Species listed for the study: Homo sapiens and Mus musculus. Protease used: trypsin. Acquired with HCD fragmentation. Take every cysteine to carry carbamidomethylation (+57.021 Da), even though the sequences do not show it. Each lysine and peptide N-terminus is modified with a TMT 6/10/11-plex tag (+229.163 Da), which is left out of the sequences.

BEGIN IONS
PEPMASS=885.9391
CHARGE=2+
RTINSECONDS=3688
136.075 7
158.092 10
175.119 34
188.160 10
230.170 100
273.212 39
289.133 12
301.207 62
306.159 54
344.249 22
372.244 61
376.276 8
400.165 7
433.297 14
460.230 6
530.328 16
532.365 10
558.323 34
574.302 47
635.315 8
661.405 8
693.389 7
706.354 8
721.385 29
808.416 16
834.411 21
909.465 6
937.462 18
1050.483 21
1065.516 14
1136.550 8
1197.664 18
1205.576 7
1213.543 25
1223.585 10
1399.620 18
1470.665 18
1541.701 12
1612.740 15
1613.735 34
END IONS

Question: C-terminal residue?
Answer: Arginine, R.

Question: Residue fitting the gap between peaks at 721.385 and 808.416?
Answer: The spacing of 87.031 matches serine (S), whose residue mass is 87.032.

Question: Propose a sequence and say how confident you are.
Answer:
* AAWYSEQASIEMR 99%

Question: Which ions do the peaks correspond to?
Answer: {"230.170": "intact tag", "301.207": "b1+", "372.244": "b2+", "306.159": "y2+", "273.212": "a1+", "558.323": "b3+", "175.119": "y1+", "721.385": "b4+", "1213.543": "y10+", "344.249": "a2+", "834.411": "y7+", "1050.483": "y9+", "1470.665": "y12+", "1399.620": "y11+", "937.462": "b6+", "808.416": "b5+", "530.328": "a3+", "1065.516": "b7+", "289.133": "y2-NH3+", "158.092": "y1-NH3+", "1223.585": "b9+", "706.354": "y6+", "635.315": "y5+", "1136.550": "b8+", "693.389": "a4+", "1205.576": "b9-H2O+", "136.075": "Imm-Y", "909.465": "a6+"}

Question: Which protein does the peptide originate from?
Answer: C-terminal-binding protein 1 (CTBP1, Q13363, Homo sapiens), residues 316 to 328; number of other genes with the same peptide: 1.

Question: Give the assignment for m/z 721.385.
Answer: The ion observed at m/z 721.385 is b4+. It represents the first 4 residues (AAWY), charge 1+.

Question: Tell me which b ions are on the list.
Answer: b1, b2, b3, b4, b5, b6, b7, b8 and b9.